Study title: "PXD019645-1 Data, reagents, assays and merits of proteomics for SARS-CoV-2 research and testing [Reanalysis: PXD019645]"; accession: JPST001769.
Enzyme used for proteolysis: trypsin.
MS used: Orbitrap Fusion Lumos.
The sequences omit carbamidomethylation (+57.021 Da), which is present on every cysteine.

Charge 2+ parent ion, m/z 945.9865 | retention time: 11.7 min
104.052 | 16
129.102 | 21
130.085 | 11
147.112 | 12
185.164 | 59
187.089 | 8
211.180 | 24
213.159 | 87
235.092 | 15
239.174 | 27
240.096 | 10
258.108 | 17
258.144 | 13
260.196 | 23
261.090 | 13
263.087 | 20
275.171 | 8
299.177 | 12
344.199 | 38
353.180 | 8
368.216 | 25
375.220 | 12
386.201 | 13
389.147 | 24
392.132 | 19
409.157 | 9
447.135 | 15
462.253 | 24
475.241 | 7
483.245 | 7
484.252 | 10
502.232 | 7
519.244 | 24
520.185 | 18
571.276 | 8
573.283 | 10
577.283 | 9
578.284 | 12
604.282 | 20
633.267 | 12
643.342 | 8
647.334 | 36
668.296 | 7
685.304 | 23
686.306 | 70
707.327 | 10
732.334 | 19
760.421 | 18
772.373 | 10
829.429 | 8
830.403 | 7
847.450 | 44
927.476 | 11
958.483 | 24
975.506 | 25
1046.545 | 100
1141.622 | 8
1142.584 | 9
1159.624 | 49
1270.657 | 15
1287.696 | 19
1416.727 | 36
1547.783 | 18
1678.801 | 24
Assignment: LVMMEQIAQSLKDEQK
ID confidence: very strong, 99%
Monoisotopic mass: 1889.9591 Da; Precursor error: -0.3 ppm; Backbone bonds with an ion: 13 of 15; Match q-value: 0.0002; Observed mass: 1889.958 Da; Residues whose order the peaks leave open: L1-V2, D13-E14
Peak assignments:
104.052 | 16 <imm. M>
129.102 | 21 <y1-H2O>
130.085 | 11 <y1-NH3>
147.112 | 12 <y1>
185.164 | 59 <a2>
187.089 | 8 <?>
211.180 | 24 <?>
213.159 | 87 <b2>
235.092 | 15 <MM-CO internal>
239.174 | 27 <?>
240.096 | 10 <EQ-H2O internal>
258.108 | 17 <EQ internal>
258.144 | 13 <y2-NH3>
260.196 | 23 <?>
261.090 | 13 <ME internal>
263.087 | 20 <MM internal>
275.171 | 8 <y2>
299.177 | 12 <?>
344.199 | 38 <b3>
353.180 | 8 <?>
368.216 | 25 <?>
375.220 | 12 <?>
386.201 | 13 <y3-H2O>
389.147 | 24 <MEQ internal>
392.132 | 19 <MME internal>
409.157 | 9 <?>
447.135 | 15 <?>
462.253 | 24 <?>
475.241 | 7 <b4>
483.245 | 7 <?>
484.252 | 10 <?>
502.232 | 7 <MEQI internal>
519.244 | 24 <y4>
520.185 | 18 <MMEQ internal>
571.276 | 8 <?>
573.283 | 10 <?>
577.283 | 9 <?>
578.284 | 12 <?>
604.282 | 20 <b5>
633.267 | 12 <?>
643.342 | 8 <?>
647.334 | 36 <y5>
668.296 | 7 <?>
685.304 | 23 <?>
686.306 | 70 <?>
707.327 | 10 <?>
732.334 | 19 <b6>
760.421 | 18 <y6>
772.373 | 10 <?>
829.429 | 8 <y7-H2O>
830.403 | 7 <?>
847.450 | 44 <y7>
927.476 | 11 <?>
958.483 | 24 <y8-NH3>
975.506 | 25 <y8>
1046.545 | 100 <y9>
1141.622 | 8 <y10-H2O>
1142.584 | 9 <y10-NH3>
1159.624 | 49 <y10>
1270.657 | 15 <y11-NH3>
1287.696 | 19 <y11>
1416.727 | 36 <y12>
1547.783 | 18 <y13>
1678.801 | 24 <y14>